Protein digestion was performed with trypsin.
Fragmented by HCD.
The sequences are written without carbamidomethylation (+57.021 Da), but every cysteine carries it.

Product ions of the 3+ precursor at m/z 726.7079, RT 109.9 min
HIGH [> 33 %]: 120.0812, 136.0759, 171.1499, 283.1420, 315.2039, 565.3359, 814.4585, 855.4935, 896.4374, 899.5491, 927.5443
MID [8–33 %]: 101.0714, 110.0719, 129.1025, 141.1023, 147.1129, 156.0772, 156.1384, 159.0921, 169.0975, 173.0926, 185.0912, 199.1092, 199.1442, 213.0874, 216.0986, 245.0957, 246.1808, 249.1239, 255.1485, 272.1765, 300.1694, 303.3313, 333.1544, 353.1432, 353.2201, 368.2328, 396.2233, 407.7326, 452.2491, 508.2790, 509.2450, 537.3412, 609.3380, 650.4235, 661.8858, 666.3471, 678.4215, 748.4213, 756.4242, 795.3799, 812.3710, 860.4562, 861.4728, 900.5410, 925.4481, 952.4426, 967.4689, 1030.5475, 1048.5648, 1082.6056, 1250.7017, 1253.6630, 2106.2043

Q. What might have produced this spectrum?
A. PTGPVILPDGTYATESAFDVK (confidence 0.99)

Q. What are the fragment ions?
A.
imm F: 120.08
y1-H2O: 129.10
imm Y: 136.08
y1: 147.11
b2: 199.11
y2: 246.18
b5: 452.25
y4: 508.28
a6: 537.34
b6: 565.34
a7: 650.42
y6: 666.35
b7: 678.42
y7: 795.38
y8: 896.44
y9: 967.47
b11-H2O: 1030.55
b11: 1048.56

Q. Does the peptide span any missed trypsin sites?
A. No missed cleavages.

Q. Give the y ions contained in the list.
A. y1, y2, y4, y6, y7, y8 and y9.